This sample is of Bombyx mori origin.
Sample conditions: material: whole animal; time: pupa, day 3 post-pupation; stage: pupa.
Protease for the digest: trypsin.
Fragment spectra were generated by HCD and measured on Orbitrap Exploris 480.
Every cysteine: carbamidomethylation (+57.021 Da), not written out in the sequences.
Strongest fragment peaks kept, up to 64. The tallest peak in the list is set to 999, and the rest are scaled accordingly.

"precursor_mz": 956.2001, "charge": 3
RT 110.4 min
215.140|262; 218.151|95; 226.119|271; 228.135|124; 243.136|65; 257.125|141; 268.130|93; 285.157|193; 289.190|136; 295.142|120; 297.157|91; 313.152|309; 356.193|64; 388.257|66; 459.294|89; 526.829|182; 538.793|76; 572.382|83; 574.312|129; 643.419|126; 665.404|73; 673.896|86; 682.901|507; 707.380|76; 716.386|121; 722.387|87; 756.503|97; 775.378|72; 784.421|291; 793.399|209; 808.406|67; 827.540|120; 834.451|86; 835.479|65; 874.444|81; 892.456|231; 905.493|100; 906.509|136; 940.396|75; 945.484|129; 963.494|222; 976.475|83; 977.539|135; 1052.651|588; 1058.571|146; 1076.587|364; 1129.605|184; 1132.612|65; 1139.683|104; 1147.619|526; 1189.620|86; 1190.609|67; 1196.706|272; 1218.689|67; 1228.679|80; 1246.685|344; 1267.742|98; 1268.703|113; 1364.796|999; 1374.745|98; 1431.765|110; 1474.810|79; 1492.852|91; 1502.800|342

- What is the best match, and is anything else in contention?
  EIGGDLAHVALAVQGAPAGSPQALALAVAAK
Assignment confidence: 99%

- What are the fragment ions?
  a2 = 215.14, y2 = 218.15, int PQ = 226.12, int VQ = 228.14, b2 = 243.14, int QGA = 257.13, int VQG = 285.16, y3 = 289.19, int SPQ-H2O = 295.14, int PQA = 297.16, int SPQ = 313.15, int AVQG = 356.19, y4 = 388.26, y5 = 459.29, y11++ = 526.83, b11++ = 538.79, y6 = 572.38, b12++ = 574.31, y7 = 643.42, y15-H2O++ = 673.90, y15++ = 682.90, b15-H2O++ = 707.38, b15++ = 716.39, y8 = 756.50, b8-H2O = 775.38, y9 = 827.54, b9-H2O = 874.44, b9 = 892.46, b10-H2O = 945.48, b10 = 963.49, y11 = 1052.65, b11-H2O = 1058.57, b11 = 1076.59, b12-H2O = 1129.61, y12 = 1139.68, b12 = 1147.62, y13 = 1196.71, a13 = 1218.69, b13-H2O = 1228.68, b13 = 1246.69, y14 = 1267.74, y15 = 1364.80, b14 = 1374.75, b15 = 1431.77, a16 = 1474.81, y17 = 1492.85, b16 = 1502.80

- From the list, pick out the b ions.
  b2, b9, b10, b11, b12, b13, b14, b15 and b16.

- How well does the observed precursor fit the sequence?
  The m/z should be 956.1977 in theory, so the error is +2.5 ppm.

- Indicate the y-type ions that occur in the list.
  y2, y3, y4, y5, y6, y7, y8, y9, y11, y12, y13, y14, y15 and y17.